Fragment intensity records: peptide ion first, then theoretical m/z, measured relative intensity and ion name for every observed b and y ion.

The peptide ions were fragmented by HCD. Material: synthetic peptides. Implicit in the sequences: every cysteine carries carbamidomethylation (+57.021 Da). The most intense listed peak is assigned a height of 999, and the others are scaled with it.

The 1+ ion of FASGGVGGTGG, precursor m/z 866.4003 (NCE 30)
m/z=348.1514; abundance=695; annotation=y5
m/z=420.1878; abundance=999; annotation=b5
m/z=447.2198; abundance=608; annotation=y6
m/z=504.2412; abundance=478; annotation=y7
m/z=519.2562; abundance=941; annotation=b6
m/z=561.2627; abundance=275; annotation=y8
m/z=576.2776; abundance=362; annotation=b7
m/z=648.2947; abundance=550; annotation=y9

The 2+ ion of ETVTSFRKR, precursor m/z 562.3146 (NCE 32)
m/z=175.1190; abundance=999; annotation=y1
m/z=231.0975; abundance=290; annotation=b2
m/z=303.2139; abundance=180; annotation=y2
m/z=397.7352; abundance=210; annotation=y6^2
m/z=431.2137; abundance=100; annotation=b4
m/z=447.2694; abundance=110; annotation=y7^2
m/z=497.7932; abundance=649; annotation=y8^2
m/z=794.4631; abundance=340; annotation=y6
m/z=893.5316; abundance=250; annotation=y7
m/z=949.5101; abundance=749; annotation=b8

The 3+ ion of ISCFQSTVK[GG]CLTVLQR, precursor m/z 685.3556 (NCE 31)
m/z=175.1190; abundance=210; annotation=y1
m/z=201.1234; abundance=250; annotation=b2
m/z=303.1775; abundance=200; annotation=y2
m/z=361.1540; abundance=90; annotation=b3
m/z=416.2616; abundance=420; annotation=y3
m/z=445.2498; abundance=80; annotation=y7^2
m/z=508.2224; abundance=40; annotation=b4
m/z=515.3300; abundance=390; annotation=y4
m/z=566.3188; abundance=360; annotation=y8^2
m/z=615.8530; abundance=110; annotation=y9^2
m/z=616.3777; abundance=919; annotation=y5
m/z=636.2810; abundance=60; annotation=b5
m/z=666.3768; abundance=60; annotation=y10^2
m/z=709.8928; abundance=120; annotation=y11^2
m/z=723.3130; abundance=60; annotation=b6
m/z=729.4617; abundance=470; annotation=y6
m/z=773.9221; abundance=60; annotation=y12^2
m/z=847.4564; abundance=190; annotation=y13^2
m/z=889.4924; abundance=999; annotation=y7
m/z=927.4717; abundance=160; annotation=y14^2
m/z=970.9877; abundance=280; annotation=y15^2
m/z=1131.6302; abundance=320; annotation=y8
m/z=1230.6987; abundance=110; annotation=y9
m/z=1331.7463; abundance=90; annotation=y10
m/z=1418.7784; abundance=140; annotation=y11

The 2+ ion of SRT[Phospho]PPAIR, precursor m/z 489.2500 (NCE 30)
m/z=175.1190; abundance=240; annotation=y1
m/z=244.1404; abundance=40; annotation=b2
m/z=425.1544; abundance=400; annotation=b3
m/z=456.2929; abundance=40; annotation=y4
m/z=553.3456; abundance=999; annotation=y5
m/z=690.2971; abundance=30; annotation=b6
m/z=803.3811; abundance=50; annotation=b7

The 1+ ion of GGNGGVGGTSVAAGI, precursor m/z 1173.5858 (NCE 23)
m/z=331.1976; abundance=50; annotation=y4
m/z=618.3457; abundance=50; annotation=y7
m/z=657.2951; abundance=110; annotation=b9
m/z=675.3672; abundance=120; annotation=y8
m/z=732.3887; abundance=539; annotation=y9
m/z=744.3271; abundance=140; annotation=b10
m/z=831.4570; abundance=140; annotation=y10
m/z=843.3955; abundance=629; annotation=b11
m/z=888.4785; abundance=70; annotation=y11
m/z=914.4326; abundance=669; annotation=b12
m/z=945.5000; abundance=130; annotation=y12
m/z=985.4697; abundance=999; annotation=b13
m/z=1042.4912; abundance=270; annotation=b14
m/z=1059.5430; abundance=70; annotation=y13

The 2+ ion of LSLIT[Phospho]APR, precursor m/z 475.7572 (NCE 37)
m/z=175.1190; abundance=370; annotation=y1
m/z=201.1234; abundance=999; annotation=b2
m/z=272.1717; abundance=669; annotation=y2
m/z=314.2074; abundance=90; annotation=b3
m/z=319.1571; abundance=110; annotation=y5^2
m/z=343.2088; abundance=779; annotation=y3
m/z=375.6991; abundance=50; annotation=y6^2
m/z=524.2228; abundance=40; annotation=y4
m/z=637.3069; abundance=50; annotation=y5
m/z=837.4230; abundance=150; annotation=y7

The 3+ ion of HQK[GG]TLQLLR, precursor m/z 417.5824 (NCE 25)
m/z=175.1190; abundance=130; annotation=y1
m/z=201.1472; abundance=10; annotation=y3^2
m/z=254.6350; abundance=30; annotation=b3^2
m/z=265.1765; abundance=40; annotation=y4^2
m/z=266.1248; abundance=90; annotation=b2
m/z=288.2030; abundance=170; annotation=y2
m/z=305.1588; abundance=70; annotation=b4^2
m/z=321.7185; abundance=30; annotation=y5^2
m/z=361.7008; abundance=120; annotation=b5^2
m/z=401.2871; abundance=659; annotation=y3
m/z=425.7301; abundance=50; annotation=b6^2
m/z=482.2722; abundance=20; annotation=b7^2
m/z=493.3113; abundance=20; annotation=y7^2
m/z=508.2627; abundance=60; annotation=b3
m/z=529.3456; abundance=999; annotation=y4
m/z=609.3104; abundance=100; annotation=b4
m/z=642.4297; abundance=210; annotation=y5
m/z=722.3944; abundance=60; annotation=b5
m/z=743.4774; abundance=50; annotation=y6
m/z=850.4530; abundance=30; annotation=b6